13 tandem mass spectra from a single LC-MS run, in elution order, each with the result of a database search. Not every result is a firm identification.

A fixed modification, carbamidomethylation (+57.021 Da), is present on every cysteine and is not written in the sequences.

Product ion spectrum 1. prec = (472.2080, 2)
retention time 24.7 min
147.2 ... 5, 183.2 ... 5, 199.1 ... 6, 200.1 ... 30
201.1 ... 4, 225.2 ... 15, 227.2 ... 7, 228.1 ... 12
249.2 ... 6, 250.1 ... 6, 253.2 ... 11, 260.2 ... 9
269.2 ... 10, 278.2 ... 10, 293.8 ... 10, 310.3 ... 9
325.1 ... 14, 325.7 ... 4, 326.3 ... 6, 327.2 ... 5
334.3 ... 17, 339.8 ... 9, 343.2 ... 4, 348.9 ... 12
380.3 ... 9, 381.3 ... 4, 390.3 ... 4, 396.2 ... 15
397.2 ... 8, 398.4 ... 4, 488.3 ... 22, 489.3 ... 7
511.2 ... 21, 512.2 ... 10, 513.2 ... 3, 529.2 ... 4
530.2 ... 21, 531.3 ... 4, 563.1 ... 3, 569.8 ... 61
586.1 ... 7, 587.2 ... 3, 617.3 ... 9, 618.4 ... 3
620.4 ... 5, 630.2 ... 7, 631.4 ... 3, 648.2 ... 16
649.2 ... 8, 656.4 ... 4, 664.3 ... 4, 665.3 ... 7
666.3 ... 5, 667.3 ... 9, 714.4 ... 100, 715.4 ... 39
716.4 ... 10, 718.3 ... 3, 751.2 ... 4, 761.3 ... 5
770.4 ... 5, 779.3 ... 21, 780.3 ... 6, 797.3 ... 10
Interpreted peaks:
m/z 147.2: y1
m/z 249.2: a2
m/z 278.2: y2
m/z 334.3: y5++
m/z 396.2: b3-H2O
m/z 511.2: b4-H2O
m/z 512.2: b4-H2O 13C
m/z 529.2: b4
m/z 530.2: y4
m/z 531.3: y4 13C
m/z 648.2: b5-H2O
m/z 667.3: y5
m/z 779.3: b6-H2O
m/z 780.3: b6-H2O 13C
m/z 797.3: b6
Proposed peptides: {"EFHDHMK": 0.85}
Modified residues: none
Precursor error: -0.4 ppm

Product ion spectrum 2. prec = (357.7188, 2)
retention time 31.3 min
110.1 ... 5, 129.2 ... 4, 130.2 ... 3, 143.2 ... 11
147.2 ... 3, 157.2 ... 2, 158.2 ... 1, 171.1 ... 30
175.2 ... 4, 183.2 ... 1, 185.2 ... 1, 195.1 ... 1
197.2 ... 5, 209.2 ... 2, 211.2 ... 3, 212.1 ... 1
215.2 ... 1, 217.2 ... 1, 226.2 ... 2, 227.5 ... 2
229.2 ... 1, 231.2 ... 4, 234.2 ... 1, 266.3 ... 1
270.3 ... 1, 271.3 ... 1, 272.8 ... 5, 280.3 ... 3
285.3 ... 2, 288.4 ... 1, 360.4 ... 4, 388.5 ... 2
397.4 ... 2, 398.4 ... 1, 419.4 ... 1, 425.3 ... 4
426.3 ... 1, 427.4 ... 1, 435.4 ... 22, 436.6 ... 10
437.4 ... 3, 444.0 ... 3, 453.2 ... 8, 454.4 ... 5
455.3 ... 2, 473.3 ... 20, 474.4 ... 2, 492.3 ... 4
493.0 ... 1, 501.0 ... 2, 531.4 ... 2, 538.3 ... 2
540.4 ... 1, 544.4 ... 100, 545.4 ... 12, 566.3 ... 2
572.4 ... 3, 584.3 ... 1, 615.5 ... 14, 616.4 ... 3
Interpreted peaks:
m/z 143.2: a2
m/z 171.1: b2
m/z 175.2: y1
m/z 272.8: y5++
m/z 360.4: y3
m/z 473.3: y4
m/z 474.4: y4 13C
m/z 544.4: y5
m/z 545.4: y5 13C
m/z 615.5: y6
m/z 616.4: y6 13C
Proposed peptides: {"VAAINAR": 0.80}

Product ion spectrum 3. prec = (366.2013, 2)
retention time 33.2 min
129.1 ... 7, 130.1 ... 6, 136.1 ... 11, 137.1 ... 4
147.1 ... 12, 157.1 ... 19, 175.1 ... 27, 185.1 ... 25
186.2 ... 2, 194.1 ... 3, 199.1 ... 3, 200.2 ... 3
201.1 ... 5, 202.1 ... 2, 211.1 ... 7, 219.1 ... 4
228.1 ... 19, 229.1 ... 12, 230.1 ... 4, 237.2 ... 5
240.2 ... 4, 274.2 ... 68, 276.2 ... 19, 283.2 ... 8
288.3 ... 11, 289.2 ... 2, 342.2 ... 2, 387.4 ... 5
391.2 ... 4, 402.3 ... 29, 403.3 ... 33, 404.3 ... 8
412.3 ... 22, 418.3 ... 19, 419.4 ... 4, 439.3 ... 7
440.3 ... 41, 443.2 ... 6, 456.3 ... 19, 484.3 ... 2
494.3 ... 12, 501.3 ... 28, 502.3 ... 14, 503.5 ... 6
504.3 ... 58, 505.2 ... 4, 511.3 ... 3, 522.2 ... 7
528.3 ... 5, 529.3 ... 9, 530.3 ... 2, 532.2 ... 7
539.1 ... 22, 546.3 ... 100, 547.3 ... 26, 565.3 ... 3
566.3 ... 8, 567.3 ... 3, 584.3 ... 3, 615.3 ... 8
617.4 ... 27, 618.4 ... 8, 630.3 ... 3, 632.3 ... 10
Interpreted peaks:
m/z 129.1: y1-H2O
m/z 147.1: y1
m/z 157.1: a2
m/z 185.1: b2
m/z 274.2: y5++
m/z 276.2: y2
m/z 418.3: y4
m/z 419.4: y4 13C
m/z 456.3: b5
m/z 529.3: y5-H2O
m/z 547.3: y5
Proposed peptides: {"AIEAAEK": 0.40}

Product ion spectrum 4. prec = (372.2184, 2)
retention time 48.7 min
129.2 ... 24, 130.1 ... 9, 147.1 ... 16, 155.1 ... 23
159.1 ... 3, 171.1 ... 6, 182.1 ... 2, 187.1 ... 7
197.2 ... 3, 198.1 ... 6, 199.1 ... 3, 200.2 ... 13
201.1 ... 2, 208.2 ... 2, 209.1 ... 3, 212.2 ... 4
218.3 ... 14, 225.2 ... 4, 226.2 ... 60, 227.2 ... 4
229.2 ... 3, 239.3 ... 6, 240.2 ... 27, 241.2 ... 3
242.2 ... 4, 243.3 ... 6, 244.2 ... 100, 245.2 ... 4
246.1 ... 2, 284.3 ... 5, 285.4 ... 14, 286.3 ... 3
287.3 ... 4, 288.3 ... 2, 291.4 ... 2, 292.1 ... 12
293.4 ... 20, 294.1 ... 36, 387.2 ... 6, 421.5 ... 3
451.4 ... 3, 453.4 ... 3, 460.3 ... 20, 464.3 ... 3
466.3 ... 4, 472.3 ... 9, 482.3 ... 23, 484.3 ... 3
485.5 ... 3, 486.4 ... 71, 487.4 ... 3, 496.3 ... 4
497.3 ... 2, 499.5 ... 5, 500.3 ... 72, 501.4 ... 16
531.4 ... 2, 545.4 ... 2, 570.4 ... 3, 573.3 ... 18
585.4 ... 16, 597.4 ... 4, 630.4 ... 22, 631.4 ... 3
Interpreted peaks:
m/z 129.2: y1-H2O
m/z 147.1: y1
m/z 171.1: b2
m/z 226.2: y2-H2O
m/z 244.2: y2
m/z 284.3: b3
m/z 460.3: y4
m/z 472.3: a5
m/z 482.3: b5-H2O
m/z 500.3: b5
m/z 501.4: b5 13C
m/z 573.3: y5
m/z 597.4: b6
m/z 630.4: y6
m/z 631.4: y6 13C
Proposed peptides: {"LGITDPK": 0.70}

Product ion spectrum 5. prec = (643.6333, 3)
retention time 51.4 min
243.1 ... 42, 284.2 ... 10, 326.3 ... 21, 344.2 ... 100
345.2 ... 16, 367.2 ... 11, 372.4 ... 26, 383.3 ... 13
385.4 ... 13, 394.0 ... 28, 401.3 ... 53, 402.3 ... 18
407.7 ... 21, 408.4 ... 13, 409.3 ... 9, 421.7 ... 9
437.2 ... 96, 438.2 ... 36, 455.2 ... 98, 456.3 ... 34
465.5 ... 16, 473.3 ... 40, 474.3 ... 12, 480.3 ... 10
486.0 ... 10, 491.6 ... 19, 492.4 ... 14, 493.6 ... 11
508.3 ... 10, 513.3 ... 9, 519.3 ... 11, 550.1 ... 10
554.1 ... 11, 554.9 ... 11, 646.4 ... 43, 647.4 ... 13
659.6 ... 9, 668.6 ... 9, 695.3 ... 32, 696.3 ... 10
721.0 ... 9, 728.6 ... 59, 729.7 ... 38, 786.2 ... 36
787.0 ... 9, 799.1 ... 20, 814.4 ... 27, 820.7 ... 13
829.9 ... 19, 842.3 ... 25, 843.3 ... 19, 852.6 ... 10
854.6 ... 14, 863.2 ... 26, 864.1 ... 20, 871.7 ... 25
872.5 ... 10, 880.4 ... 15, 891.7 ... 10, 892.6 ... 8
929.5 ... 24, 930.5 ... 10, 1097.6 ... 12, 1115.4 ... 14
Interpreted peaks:
m/z 372.4: b6++
m/z 407.7: b7++
m/z 421.7: y7++
m/z 465.5: b8++
m/z 480.3: y4
m/z 646.4: b5
m/z 647.4: b5 13C
m/z 668.6: b12++
m/z 695.3: y6
m/z 696.3: y6 13C
m/z 799.1: b14++
m/z 814.4: b7
m/z 842.3: y7
m/z 929.5: b8
m/z 930.5: b8 13C
m/z 1115.4: y10
Proposed peptides: {"YLRVNPADGTM(ox)TNM(ox)EGK": 0.99}
Modified residues: oxidation on M11 and oxidation on M14
Precursor error: +0.7 ppm

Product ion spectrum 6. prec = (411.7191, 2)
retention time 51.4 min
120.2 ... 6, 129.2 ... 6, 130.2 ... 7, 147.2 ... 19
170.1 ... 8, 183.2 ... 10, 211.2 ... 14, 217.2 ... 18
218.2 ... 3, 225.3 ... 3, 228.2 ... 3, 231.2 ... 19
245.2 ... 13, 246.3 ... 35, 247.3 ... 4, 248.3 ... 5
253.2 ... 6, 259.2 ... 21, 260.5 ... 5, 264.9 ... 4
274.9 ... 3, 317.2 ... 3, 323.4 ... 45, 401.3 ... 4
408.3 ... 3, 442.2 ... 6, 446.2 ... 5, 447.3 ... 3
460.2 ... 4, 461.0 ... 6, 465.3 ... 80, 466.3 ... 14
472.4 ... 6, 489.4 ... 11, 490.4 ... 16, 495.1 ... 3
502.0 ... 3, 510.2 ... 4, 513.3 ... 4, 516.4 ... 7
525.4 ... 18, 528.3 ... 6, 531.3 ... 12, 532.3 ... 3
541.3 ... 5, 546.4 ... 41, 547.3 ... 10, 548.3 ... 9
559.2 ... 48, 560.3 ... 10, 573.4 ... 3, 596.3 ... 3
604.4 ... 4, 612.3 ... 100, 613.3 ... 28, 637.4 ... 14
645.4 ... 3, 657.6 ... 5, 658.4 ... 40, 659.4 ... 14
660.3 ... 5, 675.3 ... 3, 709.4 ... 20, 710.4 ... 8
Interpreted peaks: none made
Proposed peptides: no confident match

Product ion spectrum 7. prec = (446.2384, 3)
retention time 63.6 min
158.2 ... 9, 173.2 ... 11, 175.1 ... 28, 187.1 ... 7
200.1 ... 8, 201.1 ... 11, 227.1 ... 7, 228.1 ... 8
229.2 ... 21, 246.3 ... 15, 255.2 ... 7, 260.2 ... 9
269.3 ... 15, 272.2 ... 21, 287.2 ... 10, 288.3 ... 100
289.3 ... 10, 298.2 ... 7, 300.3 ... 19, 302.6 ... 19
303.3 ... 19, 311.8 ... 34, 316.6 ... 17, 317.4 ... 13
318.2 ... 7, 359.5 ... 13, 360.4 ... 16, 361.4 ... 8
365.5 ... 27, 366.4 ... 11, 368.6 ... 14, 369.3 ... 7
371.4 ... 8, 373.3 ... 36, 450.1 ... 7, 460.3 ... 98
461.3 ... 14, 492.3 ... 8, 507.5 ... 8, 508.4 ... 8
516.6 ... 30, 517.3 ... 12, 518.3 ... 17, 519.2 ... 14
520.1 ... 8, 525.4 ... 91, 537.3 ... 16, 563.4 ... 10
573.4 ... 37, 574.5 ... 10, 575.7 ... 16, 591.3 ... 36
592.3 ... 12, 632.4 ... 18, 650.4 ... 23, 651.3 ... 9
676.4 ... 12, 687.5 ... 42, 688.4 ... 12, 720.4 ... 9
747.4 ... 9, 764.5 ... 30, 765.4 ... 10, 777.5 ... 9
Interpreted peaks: none made
Proposed peptides: not identified

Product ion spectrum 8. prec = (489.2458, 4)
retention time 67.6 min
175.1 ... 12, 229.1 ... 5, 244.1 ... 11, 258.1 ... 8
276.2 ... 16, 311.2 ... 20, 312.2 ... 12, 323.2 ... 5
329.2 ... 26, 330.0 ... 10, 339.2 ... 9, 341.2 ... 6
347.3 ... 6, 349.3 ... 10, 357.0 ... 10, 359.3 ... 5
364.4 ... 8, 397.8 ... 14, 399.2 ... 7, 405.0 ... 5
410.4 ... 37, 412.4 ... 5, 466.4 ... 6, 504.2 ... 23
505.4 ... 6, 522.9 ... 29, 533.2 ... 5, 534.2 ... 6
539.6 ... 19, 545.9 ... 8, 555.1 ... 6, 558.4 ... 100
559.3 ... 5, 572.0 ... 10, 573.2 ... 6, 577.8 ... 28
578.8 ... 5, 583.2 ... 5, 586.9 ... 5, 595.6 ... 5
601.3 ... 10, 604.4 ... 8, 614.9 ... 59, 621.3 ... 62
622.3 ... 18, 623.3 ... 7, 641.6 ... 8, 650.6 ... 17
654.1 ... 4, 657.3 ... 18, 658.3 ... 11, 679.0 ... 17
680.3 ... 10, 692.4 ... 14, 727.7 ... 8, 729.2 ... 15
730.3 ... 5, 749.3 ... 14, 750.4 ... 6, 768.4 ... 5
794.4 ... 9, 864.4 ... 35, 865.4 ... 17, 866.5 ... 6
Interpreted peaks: none made
Proposed peptides: no confident match

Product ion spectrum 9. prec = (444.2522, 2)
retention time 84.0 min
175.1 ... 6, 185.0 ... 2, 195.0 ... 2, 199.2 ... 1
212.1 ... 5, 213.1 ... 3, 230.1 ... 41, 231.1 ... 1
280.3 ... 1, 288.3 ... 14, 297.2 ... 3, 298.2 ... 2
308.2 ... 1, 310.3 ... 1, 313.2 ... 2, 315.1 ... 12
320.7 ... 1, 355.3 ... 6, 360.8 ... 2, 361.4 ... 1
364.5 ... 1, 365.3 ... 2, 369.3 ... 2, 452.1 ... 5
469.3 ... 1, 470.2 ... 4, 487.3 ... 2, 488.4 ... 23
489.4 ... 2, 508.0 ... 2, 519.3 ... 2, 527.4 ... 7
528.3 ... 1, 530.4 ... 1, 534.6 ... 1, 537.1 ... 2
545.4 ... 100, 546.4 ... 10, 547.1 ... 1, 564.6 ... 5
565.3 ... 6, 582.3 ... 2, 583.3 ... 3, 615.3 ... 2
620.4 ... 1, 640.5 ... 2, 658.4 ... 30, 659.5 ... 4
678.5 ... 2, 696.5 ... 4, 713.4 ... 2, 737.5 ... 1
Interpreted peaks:
m/z 175.1: y1
m/z 212.1: b2-H2O
m/z 230.1: b2
m/z 288.3: y2
m/z 315.1: a3
m/z 470.2: b5-NH3
m/z 487.3: b5
m/z 488.4: y4
m/z 489.4: y4 13C
m/z 527.4: y5-H2O
m/z 545.4: y5
m/z 546.4: y5 13C
m/z 583.3: b6-NH3
m/z 640.5: y6-H2O
m/z 658.4: y6
m/z 659.5: y6 13C
m/z 696.5: b7-NH3
Proposed peptides: {"DNLGSIIR": 0.95}
Modified residues: none
Precursor error: +2.9 ppm

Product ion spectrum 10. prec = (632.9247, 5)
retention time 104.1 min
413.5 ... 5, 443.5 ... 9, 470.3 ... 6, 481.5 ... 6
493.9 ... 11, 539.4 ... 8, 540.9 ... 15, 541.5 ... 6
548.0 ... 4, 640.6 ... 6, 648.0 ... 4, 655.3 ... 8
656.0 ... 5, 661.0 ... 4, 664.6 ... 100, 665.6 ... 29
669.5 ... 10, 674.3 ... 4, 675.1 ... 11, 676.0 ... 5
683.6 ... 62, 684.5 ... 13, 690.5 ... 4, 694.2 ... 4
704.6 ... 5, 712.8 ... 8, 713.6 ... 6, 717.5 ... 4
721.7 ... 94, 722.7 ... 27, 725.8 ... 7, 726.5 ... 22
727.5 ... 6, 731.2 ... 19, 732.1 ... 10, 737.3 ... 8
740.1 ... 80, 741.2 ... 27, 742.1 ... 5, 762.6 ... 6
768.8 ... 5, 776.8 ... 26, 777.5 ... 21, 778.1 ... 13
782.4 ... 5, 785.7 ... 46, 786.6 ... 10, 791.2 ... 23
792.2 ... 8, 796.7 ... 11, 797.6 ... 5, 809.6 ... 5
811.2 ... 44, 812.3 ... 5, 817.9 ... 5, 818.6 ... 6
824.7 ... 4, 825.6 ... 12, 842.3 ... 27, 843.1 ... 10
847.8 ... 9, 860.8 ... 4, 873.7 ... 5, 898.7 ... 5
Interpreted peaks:
m/z 664.6: y12++
m/z 683.6: b14++
m/z 721.7: y13++
m/z 740.1: b15++
m/z 785.7: y14++
m/z 796.7: b16++
m/z 842.3: y15++
Proposed peptides: {"AQDNGESHGGVAEILIQNPPAHLGQPVFHK": 0.60}

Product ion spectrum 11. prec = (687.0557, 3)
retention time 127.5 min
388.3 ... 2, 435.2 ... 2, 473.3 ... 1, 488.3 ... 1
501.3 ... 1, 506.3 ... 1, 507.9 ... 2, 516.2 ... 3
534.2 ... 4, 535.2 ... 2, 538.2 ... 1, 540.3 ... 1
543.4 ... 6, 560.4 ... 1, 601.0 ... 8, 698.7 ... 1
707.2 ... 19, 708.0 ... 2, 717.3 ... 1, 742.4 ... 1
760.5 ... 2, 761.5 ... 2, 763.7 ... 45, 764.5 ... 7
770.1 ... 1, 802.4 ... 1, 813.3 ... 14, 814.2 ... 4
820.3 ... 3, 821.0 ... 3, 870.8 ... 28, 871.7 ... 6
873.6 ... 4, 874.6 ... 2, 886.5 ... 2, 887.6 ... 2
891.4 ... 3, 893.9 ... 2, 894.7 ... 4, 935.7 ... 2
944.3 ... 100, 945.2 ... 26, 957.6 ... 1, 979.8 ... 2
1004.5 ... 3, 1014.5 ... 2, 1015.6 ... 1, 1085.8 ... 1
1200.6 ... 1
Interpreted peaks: none made
Proposed peptides: not identified

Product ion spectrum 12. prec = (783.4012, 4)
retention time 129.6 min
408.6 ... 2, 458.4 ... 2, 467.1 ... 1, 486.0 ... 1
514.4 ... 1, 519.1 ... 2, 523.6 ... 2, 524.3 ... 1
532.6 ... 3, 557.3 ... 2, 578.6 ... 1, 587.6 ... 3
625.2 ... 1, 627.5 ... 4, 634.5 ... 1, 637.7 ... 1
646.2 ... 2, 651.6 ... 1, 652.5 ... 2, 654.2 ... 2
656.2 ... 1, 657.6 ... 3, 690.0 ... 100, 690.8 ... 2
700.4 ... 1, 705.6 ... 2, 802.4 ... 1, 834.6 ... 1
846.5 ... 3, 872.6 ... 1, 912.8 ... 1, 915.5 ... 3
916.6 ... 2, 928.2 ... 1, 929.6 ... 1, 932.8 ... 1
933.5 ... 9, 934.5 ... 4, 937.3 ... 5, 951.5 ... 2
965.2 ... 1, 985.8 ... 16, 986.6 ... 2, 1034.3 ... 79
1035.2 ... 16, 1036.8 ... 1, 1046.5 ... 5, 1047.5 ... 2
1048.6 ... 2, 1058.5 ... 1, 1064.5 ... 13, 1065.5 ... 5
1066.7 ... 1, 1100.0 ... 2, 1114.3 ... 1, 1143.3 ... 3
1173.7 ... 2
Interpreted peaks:
m/z 657.6: y18+++
m/z 690.0: y19+++
m/z 846.5: b7
m/z 915.5: b8-H2O
m/z 916.6: b8-H2O 13C
m/z 933.5: b8
m/z 934.5: b8 13C
m/z 937.3: y17++
m/z 985.8: y18++
m/z 1034.3: y19++
m/z 1064.5: b9
m/z 1065.5: b9 13C
m/z 1100.0: y20++
m/z 1143.3: y21++
Proposed peptides: {"FHGYEVISMPPPSSGGVHVIQFLDFLEK": 0.90}
Modified residues: none
Precursor error: +3.9 ppm

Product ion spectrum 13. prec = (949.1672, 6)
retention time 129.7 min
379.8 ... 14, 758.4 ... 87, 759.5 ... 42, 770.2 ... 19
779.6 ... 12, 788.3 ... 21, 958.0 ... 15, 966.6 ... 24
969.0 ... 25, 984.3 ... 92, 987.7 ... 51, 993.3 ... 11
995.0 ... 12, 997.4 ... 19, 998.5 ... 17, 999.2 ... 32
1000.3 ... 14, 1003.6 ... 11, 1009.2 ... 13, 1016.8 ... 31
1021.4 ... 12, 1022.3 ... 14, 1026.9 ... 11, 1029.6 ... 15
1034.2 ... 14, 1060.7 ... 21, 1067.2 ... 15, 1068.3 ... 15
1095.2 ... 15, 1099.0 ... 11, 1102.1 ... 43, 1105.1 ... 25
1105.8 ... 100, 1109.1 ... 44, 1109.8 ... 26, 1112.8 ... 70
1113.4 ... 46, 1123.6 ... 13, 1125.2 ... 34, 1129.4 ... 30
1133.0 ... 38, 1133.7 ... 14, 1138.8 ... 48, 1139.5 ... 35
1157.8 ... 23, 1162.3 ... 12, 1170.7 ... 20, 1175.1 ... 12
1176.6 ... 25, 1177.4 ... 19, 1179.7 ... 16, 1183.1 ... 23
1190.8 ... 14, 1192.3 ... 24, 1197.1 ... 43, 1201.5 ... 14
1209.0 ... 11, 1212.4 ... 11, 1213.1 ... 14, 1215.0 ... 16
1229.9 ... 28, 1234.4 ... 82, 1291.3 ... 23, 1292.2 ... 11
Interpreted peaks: none made
Proposed peptides: unassigned

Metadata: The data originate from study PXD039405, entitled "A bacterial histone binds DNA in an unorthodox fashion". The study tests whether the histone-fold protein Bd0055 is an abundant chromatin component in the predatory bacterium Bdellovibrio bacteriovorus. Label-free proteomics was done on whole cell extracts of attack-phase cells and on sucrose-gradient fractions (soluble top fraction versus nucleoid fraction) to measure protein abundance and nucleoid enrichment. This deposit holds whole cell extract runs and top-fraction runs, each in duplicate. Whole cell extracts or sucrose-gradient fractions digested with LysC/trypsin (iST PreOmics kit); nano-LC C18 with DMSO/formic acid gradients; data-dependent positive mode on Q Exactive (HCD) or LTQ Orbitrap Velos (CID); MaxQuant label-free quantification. Recorded for this sample: organism: Bdellovibrio bacteriovorus; material: cells; extract: sucrose gradient top fraction (soluble cytosolic proteins); method: LTQ Orbitrap Velos, CID, 120 min stepped gradient. Enzymatic digestion was performed using trypsin. Fragmentation was carried out by CID. Fragment tolerance: 0.5 m/z.